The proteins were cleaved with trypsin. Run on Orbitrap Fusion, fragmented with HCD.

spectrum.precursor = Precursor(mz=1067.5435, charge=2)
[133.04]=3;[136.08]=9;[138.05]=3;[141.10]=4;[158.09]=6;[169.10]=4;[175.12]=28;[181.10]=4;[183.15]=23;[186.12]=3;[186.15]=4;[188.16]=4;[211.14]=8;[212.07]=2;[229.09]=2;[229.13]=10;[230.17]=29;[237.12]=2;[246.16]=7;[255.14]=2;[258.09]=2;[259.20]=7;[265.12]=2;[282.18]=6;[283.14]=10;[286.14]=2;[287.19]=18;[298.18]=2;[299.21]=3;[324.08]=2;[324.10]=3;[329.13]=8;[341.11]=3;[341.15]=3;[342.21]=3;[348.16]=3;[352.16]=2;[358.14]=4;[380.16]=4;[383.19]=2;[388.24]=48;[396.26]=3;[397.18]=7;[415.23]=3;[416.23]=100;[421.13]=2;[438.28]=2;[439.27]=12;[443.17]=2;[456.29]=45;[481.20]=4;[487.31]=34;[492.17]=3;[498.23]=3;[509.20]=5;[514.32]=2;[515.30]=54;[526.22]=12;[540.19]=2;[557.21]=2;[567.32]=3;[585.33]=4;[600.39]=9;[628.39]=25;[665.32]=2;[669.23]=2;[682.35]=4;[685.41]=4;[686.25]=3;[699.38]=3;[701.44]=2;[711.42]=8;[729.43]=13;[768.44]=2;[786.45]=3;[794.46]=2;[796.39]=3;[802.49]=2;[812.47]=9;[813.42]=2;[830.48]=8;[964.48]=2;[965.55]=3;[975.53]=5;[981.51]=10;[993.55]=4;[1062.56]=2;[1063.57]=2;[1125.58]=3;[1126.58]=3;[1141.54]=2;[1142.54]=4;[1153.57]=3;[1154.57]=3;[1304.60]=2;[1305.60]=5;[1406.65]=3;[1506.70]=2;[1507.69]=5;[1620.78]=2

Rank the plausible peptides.
[TMT6plex]-GEVITTYC[Carbamidomethyl]PANNEPIAR
Est. probability: 0.99
Alternative assignments: none

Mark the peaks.
ion	m/z
b2	416.23
b3	515.30
a2	388.24
y4	456.29
a3	487.31
tag ion	230.17
y1	175.12
b4	628.39
internal-PI-CO	183.15
b1	287.19
b5	729.43
y4-NH3	439.27
internal-PANNE	526.22
internal-PAN	283.14
y2-NH3	229.13
y9	981.51
a4	600.39
b6-H2O	812.47
Y immonium	136.08
internal-PI	211.14
internal-C[Carbamidomethyl]PA	329.13
b5-H2O	711.42
b6	830.48
a1	259.20
y2	246.16
internal-PANN	397.18
internal-PIA	282.18
y1-NH3	158.09
b7-H2O	975.53
y6-NH3	682.35
internal-PA-CO	141.10
b7	993.55
internal-NNE	358.14
y5	585.33
internal-PA	169.10
a8 13C	1126.58
b8 13C	1154.57
y6	699.38
b8	1153.57
y7-NH3	796.39
internal-YC[Carbamidomethyl]	324.10
a8	1125.58
a7	965.55
y3-NH3	342.21
y5-H2O	567.32
internal-NEP	341.15
C(cam) immonium	133.04
internal-C[Carbamidomethyl]PAN	443.17
internal-NN	229.09
a6	802.49
internal-TY-CO	237.12
y11	1304.60
y4-H2O	438.28
y9-NH3	964.48
a5	701.44
y7	813.42
y10	1141.54
y13	1506.70
internal-C[Carbamidomethyl]P	258.09
internal-TY	265.12

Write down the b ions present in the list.
b1, b2, b3, b4, b5, b6, b7 and b8.

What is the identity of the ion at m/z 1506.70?
The peak at m/z 1506.70 comes from y13, that is, the last 13 residues (TTYCPANNEPIAR), charge 1+.

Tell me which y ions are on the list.
y1, y2, y4, y5, y6, y7, y9, y10, y11 and y13.

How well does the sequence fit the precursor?
The theoretical value, m/z 1067.5436, yields a relative error of -0.1 ppm.